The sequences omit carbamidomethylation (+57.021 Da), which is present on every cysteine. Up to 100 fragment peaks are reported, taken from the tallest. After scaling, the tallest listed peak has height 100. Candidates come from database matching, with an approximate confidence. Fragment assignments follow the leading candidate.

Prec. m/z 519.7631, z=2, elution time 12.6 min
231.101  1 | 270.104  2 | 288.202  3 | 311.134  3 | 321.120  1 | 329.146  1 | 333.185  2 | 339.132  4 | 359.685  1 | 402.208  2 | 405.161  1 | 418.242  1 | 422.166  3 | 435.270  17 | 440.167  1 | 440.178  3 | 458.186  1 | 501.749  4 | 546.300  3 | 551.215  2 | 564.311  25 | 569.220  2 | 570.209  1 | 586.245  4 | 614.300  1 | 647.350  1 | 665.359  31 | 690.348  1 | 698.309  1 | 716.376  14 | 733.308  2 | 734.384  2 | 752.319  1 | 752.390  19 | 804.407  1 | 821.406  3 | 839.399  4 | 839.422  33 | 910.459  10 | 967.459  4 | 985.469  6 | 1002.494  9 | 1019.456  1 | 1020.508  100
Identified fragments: 270.10 (b3-NH3), 288.20 (y2), 333.19 (y5 2+), 405.16 (SSTE internal), 418.24 (y3-NH3), 435.27 (y3), 458.19 (b5-NH3), 546.30 (y4-H2O), 564.31 (y4), 586.25 (b6-H2O), 647.35 (y5-H2O), 665.36 (y5), 733.31 (b7-H2O), 734.38 (y6-H2O), 752.39 (y6), 821.41 (y7-H2O), 839.42 (y7), 910.46 (y8)
Top hit: QASSTEFLR (very high)
PTMs: none | Formula: C44H71N13O16 | Explained intensity: 48% | Bonds covered: 7 of 8 | Organism: Akkermansia muciniphila | Precursor neutral mass: 1037.512 Da | Stretches of unproven order: L8-R9

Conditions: Species: Akkermansia muciniphila ATCC BAA-835. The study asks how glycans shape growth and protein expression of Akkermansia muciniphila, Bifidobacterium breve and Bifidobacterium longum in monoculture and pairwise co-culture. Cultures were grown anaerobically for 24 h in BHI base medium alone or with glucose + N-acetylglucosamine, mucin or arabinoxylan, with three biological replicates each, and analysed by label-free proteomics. Recorded for this sample: strain: ATCC BAA-835; treatment: monoculture; medium: BHI base medium; material: cell pellet; time: 24 h. The protein sample was treated with trypsin for digestion. Mass spectrometer: timsTOF Pro.